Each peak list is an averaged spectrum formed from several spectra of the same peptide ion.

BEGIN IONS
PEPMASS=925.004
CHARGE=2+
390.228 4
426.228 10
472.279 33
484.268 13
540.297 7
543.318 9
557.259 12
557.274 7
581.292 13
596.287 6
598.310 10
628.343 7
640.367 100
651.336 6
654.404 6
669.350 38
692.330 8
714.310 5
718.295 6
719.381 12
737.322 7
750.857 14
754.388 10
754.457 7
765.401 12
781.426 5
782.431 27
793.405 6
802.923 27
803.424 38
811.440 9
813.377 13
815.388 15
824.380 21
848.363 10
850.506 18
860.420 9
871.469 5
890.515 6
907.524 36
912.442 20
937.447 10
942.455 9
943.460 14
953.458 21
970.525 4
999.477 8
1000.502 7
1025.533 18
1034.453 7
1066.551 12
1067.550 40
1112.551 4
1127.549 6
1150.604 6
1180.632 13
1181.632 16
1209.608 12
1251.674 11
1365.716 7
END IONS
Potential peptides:
1. LDLAANALC[Carbamidomethyl]GPIPAPLSR - 99%
Modified residues: carbamidomethylation on C9; Formula: C81H137N23O24S; Calculated monoisotopic mass: 1847.9928 Da; Intensity explained: 52%
Identified fragments: [(472.279, "y4"), (484.268, "b5"), (543.318, "y5"), (581.292, "b6-NH3"), (598.310, "b6"), (640.367, "y6"), (651.336, "b7-H2O"), (669.350, "b7"), (754.388, "y15^2"), (765.401, "b8-NH3"), (782.431, "b8"), (850.506, "y8"), (907.524, "y9"), (942.455, "b9"), (999.477, "b10"), (1067.550, "y10"), (1180.632, "y11"), (1181.632, "a12"), (1209.608, "b12"), (1251.674, "y12"), (1365.716, "y13")]

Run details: Sample from Zea mays. MS/MS fragmentation: CID.